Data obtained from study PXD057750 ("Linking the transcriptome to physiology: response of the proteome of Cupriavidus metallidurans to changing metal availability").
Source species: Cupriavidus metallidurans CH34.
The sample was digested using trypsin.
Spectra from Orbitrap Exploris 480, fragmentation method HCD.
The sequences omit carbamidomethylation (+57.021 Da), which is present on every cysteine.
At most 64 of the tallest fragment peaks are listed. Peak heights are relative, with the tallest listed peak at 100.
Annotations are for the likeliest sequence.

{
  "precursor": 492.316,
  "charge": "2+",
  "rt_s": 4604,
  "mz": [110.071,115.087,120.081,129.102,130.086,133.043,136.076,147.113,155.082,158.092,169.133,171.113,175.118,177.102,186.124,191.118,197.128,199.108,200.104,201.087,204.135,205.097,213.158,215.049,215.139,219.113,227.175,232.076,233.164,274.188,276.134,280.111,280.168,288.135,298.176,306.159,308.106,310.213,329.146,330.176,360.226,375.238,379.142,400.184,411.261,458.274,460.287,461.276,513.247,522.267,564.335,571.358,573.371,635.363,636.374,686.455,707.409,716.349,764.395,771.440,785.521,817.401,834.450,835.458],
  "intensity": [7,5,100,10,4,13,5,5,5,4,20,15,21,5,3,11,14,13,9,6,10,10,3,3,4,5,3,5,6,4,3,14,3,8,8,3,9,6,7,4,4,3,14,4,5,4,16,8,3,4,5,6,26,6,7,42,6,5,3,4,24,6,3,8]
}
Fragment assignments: 175.118 [y1]; 460.287 [y4]; 573.371 [y5]; 686.455 [y6]; 785.521 [y7]; 199.108 [b2]; 298.176 [b3]; 411.261 [b4]; 158.092 [y1-NH3]; 330.176 [y3-NH3]; 280.168 [b3-H2O]; 171.113 [a2]; 310.213 [internal PVL]
Candidate sequences:
1. TPVLILTAR (prob. 50%)
2. TPVIILTAR (prob. 50%)